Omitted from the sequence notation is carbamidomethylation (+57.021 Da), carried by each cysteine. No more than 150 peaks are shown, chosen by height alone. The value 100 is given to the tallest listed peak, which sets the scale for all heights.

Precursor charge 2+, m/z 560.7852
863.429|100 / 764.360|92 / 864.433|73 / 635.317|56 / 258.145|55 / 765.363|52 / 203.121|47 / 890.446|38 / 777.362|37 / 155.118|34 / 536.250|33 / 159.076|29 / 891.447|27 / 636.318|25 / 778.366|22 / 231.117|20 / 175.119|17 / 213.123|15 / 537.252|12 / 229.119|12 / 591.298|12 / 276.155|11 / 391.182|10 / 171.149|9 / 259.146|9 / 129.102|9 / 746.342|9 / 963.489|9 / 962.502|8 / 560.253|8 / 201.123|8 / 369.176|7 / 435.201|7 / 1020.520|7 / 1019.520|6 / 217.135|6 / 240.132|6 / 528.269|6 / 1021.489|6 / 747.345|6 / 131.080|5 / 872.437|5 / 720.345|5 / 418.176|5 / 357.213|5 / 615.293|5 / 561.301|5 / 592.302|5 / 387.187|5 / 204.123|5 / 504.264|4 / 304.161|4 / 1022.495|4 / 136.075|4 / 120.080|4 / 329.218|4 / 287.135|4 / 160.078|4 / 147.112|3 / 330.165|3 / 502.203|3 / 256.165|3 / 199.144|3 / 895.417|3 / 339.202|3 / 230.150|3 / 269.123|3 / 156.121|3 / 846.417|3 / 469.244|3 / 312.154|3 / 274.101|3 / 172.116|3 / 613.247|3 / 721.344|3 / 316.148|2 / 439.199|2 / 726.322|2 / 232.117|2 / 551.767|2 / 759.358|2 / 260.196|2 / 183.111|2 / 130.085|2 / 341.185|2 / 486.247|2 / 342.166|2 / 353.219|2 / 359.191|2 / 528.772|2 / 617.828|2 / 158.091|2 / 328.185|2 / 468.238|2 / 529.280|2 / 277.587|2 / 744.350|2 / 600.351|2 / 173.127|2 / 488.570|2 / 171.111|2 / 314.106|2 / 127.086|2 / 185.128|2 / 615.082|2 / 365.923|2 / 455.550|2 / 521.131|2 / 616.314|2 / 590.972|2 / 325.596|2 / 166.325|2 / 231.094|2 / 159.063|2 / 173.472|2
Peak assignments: 131.080 a2, 158.091 y1-NH3, 159.076 b2, 160.078 b2 13C, 171.149 internal-VV-CO, 173.127 internal-VT-CO, 175.119 y1, 183.111 internal-VT-H2O, 199.144 internal-VV, 201.123 internal-VT, 229.119 internal-VE, 230.150 a3, 240.132 b3-H2O, 256.165 internal-GVV, 258.145 b3, 259.146 b3 13C, 287.135 y2-NH3, 304.161 y2, 312.154 internal-EVT-H2O, 328.185 internal-VVE, 329.218 a4, 330.165 internal-EVT, 339.202 b4-H2O, 357.213 b4, 418.176 y3-NH3, 435.201 y3, 536.250 y4, 537.252 y4 13C, 635.317 y5, 636.318 y5 13C, 746.342 y6-H2O, 747.345 y6-H2O 13C, 764.360 y6, 765.363 y6 13C, 863.429 y7, 864.433 y7 13C, 962.502 y8, 1019.520 y9, 1020.520 y9 13C
Candidates: {"TGVVEVTMER": 0.99}
Precursor error: -3.2 ppm
Explained intensity: 59%
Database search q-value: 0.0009
Precursor neutral mass: 1119.556 Da
Another precursor seems to contribute: VMIGESIDEK, charge 2, m/z 560.78; its peaks: 147.112 y1, 231.117 b2, 276.155 y2, 391.182 y3, 504.264 y4, 591.298 y5, 720.345 y6, 777.362 y7, 890.446 y8, 1021.489 y9

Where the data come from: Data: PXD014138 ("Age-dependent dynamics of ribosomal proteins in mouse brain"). Material from Mus musculus was analysed. The sample: strain: CD-1 IGS. Digestion protease: trypsin. Acquisition instrument: Orbitrap Fusion.